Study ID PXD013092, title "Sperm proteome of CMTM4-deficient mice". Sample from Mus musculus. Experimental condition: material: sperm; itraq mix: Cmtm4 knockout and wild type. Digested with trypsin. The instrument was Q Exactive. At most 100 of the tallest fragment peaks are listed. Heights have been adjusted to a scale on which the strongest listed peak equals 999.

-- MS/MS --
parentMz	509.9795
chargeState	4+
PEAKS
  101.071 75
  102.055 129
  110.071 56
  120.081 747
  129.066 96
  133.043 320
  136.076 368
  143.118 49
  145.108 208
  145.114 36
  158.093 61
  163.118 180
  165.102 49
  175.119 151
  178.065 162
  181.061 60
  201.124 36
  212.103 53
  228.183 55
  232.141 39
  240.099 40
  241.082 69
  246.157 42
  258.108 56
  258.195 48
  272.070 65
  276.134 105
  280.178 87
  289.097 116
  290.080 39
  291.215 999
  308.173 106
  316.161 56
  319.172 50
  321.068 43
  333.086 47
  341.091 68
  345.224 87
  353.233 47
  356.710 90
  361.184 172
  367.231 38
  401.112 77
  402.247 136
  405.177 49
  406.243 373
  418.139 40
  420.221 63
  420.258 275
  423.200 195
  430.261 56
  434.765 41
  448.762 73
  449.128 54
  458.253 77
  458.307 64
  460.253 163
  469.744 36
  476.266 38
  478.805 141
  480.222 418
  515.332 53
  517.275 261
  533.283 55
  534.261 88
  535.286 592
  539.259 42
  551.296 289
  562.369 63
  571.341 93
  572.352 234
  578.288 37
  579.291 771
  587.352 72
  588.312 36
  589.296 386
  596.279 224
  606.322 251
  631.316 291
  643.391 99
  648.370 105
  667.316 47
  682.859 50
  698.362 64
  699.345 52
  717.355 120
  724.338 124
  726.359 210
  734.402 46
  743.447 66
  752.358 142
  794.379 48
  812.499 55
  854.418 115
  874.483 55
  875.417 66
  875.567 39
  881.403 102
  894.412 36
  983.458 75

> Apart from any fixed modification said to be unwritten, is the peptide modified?
Yes; an iTRAQ 4-plex tag on the N-terminus, deamidation on N2, carbamidomethylation on C8, carbamidomethylation on C9 and an iTRAQ 4-plex tag on K14.

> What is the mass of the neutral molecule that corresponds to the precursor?
2035.889 Da, found by subtracting 1.00728 from the m/z and multiplying the difference by 4.

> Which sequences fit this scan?
(+144.10)-YN(+0.98)GVFQEC(+57.02)C(+57.02)QAEDK(+144.10) (secure)

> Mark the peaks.
mz,ion
101.071,imm Q
102.055,imm E
120.081,imm F
133.043,imm C(cam)
136.076,imm Y
145.108,tag ion
240.099,internal QE-18
258.108,internal QE
272.070,internal EC(+57.02)-18
276.134,internal FQ
280.178,a(1)
289.097,internal C(+57.02)Q
290.080,internal EC(+57.02)
291.215,y(1)
308.173,b(1)
321.068,internal C(+57.02)C(+57.02)
405.177,internal FQE
406.243,y(2)
418.139,internal QEC(+57.02)
423.200,b(2)
449.128,internal C(+57.02)C(+57.02)Q
480.222,b(3)
517.275,y(3)-18
535.286,y(3)
551.296,a(4)
579.291,b(4)
588.312,y(4)-18
589.296,y(4)-17
606.322,y(4)
698.362,a(5)
717.355,y(5)-17
726.359,b(5)
854.418,b(6)
894.412,y(6)
983.458,b(7)

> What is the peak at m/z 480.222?
The ion b(3) accounts for m/z 480.222: the first 3 residues (YNG), charge 1+.

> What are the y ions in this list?
y1, y2, y3, y4 and y6.

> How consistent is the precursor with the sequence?
The mass error is +1.5 ppm, as the calculated m/z is 509.9788.